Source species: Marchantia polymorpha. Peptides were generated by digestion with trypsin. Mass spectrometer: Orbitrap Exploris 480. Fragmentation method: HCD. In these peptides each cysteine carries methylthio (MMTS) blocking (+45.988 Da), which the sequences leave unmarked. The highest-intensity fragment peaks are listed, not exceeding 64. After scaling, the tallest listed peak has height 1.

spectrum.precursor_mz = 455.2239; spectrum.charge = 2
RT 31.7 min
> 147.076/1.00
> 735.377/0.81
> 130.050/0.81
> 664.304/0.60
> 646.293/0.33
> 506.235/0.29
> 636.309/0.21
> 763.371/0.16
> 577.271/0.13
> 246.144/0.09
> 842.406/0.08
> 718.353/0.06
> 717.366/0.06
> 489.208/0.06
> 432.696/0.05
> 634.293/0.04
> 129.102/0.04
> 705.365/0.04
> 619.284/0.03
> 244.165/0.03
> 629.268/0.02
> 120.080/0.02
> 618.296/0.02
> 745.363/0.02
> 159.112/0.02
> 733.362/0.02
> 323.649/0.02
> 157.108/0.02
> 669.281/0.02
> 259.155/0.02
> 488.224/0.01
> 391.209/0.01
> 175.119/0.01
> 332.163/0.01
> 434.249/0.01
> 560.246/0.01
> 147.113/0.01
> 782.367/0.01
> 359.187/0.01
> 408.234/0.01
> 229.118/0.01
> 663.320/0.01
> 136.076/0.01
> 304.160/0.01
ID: RFSDASVQ
Confidence in the match: firm, 99%
Modified residues: none | Mass error: -2.1 ppm | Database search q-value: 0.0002 | Order not shown by the fragments: R1-S3
Interpreted peaks: 120.080 F immonium, 130.050 y1-17, 147.076 y1, 229.118 y2-17, 246.144 y2, 323.649 b6-18^2, 391.209 b3, 488.224 b4-18, 489.208 b4-17, 506.235 b4, 560.246 b5-17, 577.271 b5, 636.309 a6, 646.293 b6-18, 664.304 b6, 735.377 a7, 745.363 b7-18, 763.371 b7